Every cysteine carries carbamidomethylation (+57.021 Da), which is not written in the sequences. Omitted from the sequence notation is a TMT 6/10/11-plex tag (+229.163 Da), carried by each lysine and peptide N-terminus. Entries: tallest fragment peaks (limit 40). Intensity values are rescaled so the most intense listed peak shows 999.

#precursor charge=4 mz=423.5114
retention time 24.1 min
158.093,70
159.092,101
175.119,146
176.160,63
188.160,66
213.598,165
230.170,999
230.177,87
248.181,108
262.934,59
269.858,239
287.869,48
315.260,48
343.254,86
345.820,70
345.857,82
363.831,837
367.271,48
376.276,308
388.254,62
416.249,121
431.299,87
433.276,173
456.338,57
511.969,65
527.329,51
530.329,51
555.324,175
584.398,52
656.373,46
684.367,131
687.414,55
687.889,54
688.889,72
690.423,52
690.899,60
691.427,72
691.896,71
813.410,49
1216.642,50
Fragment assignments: y1 at 376.28; y2++ at 367.27; y3++ at 431.30; y3+++ at 287.87; b1 at 416.25; b2-NH3 at 555.32; b3-NH3 at 684.37; b4-NH3 at 813.41; a1 at 388.25; Imm-W at 159.09; cleaved tag at 230.17
Call: WREEQKK [99%]
Monoisotopic mass: 1690.0135 Da | Intensity explained: 41% | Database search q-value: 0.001 | Neutral mass: 1690.016 Da

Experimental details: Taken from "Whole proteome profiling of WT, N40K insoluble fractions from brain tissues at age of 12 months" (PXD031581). Sample: Mus musculus. Sample details: run type: fraction series; material: hippocampus; time: 12 months of age; extract: RIPA-insoluble fraction (8 M urea, 2% SDS); tmt mix: wild type and N40K transgenic; fraction: 15. Digest: trypsin. Peptides were fragmented with HCD and the spectra were recorded on Q Exactive HF.